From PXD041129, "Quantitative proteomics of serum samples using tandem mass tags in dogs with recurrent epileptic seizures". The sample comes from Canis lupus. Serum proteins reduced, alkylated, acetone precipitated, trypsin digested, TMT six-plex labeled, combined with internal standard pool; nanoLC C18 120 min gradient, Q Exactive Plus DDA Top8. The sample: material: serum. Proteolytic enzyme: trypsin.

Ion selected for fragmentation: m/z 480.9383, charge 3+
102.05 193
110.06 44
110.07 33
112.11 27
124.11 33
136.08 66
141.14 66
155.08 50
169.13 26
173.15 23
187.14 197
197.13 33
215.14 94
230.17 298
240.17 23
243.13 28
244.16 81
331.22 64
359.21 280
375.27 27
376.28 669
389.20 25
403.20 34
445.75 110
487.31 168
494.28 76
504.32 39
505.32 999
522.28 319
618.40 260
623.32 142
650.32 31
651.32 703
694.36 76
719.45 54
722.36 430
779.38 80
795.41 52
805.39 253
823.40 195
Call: [TMT6plex]-EYEATLEK[TMT6plex], 0.99
Chemical formula: C59[13C]8H107N11[15N]2O21
Calculated monoisotopic mass: 1439.7914 Da
Cleavages seen: 7 of 7
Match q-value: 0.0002
Protein: Albumin (ALB, P49822)
Measured neutral mass: 1439.793 Da
Residues whose order the peaks leave open: none
Matched peaks: y1 +K[TMT6plex] 376.28 | y2 +E 505.32 | y3 +L 618.40 | y4 +T 719.45 | b1 +[TMT6plex]-E 359.21 | b2 +Y 522.28 | b3 +E 651.32 | b4 +A 722.36 | b5 +T 823.40 | y2-H2O 487.31 | y2-H2O^2 244.16 | b5-H2O 805.39 | a1 331.22 | a2 494.28 | a3 623.32 | a4 694.36 | a5 795.41 | int TL-CO 187.14 | int TL-H2O 197.13 | int TL 215.14 | int LE 243.13 | imm. E 102.05 | imm. Y 136.08 | intact tag 230.17